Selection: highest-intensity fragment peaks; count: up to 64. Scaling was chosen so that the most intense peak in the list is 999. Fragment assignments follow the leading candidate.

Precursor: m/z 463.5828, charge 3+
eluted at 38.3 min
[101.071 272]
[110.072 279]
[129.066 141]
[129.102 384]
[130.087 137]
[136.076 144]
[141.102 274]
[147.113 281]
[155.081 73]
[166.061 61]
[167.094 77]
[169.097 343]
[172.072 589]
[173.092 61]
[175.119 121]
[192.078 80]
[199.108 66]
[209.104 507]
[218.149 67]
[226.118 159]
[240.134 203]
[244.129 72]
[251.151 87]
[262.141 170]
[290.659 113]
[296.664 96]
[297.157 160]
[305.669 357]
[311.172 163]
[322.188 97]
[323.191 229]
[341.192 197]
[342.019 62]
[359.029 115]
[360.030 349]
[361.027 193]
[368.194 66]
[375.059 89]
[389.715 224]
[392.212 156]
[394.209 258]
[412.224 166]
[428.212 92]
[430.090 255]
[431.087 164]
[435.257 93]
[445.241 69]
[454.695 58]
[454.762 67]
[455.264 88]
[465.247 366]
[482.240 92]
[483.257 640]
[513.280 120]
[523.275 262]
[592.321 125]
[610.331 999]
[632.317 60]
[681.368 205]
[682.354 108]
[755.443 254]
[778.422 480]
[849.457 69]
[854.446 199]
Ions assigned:
101.071	a2
110.072	imm(H)
129.066	b2
129.102	y1-H2O
130.087	y1-NH3
147.113	y1
226.118	b3
240.134	APA internal
244.129	AAT internal
296.664	y5-H2O++
297.157	b4
305.669	y5++
311.172	APAA internal
341.192	y2
368.194	b5
389.715	y7++
483.257	PAAATA internal
513.280	y4
592.321	y5-H2O
610.331	y5
632.317	PAPTAH(+57.02) internal
681.368	y6
778.422	y7
849.457	y8
Putative peptide: GAPAAATAPAPTAH(+57.02)K
Reliability: 0.75
Measured neutral mass: 1387.727 Da

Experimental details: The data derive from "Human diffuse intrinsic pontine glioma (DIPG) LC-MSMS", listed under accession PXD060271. The sample was sourced from Homo sapiens. Whole cell lysates pulled down with anti-Flag affinity gel; eluates run on SDS-PAGE, Coomassie-stained, all bands excised and in-gel digested; LC-MS/MS on Q Exactive HF; proteins searched against human UniProt at 1% FDR. Proteolytic enzyme: trypsin. The spectra come from Q Exactive HF, and fragmentation was by HCD.